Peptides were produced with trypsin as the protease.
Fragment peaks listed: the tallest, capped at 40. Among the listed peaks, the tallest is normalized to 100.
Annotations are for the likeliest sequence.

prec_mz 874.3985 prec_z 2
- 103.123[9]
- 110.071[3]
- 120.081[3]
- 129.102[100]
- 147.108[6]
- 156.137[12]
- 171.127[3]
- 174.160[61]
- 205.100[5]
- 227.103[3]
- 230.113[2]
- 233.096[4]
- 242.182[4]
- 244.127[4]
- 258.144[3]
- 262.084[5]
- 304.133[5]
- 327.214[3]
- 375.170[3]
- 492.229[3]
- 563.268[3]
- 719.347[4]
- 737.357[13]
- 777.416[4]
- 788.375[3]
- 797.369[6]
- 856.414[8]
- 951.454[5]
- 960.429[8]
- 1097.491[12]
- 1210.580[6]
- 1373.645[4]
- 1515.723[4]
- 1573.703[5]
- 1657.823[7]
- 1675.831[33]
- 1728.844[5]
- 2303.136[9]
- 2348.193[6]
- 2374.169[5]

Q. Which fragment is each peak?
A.
mz,ion
492.229,y4+
563.268,y5+
797.369,y7+
960.429,y8+
1097.491,y9+
1210.580,y10+
1373.645,y11+
1515.723,y13+
233.096,b2+
304.133,b3+
375.170,b4+
788.375,b7+
951.454,b8+
129.102,y1-H2O+
258.144,y2-H2O+
205.100,a2+
110.071,imm. H

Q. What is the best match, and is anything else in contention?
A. TMAAYLHYYAASEEK
Confidence: strong, 90%

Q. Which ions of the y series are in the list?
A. y4, y5, y7, y8, y9, y10, y11 and y13.

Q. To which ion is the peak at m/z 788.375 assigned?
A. Ion: b7+. m/z: 788.375. Corresponds to the first 7 residues (TMAAYLH), charge 1+.

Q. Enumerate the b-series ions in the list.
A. b2, b3, b4, b7 and b8.

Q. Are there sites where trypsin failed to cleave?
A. No missed cleavages.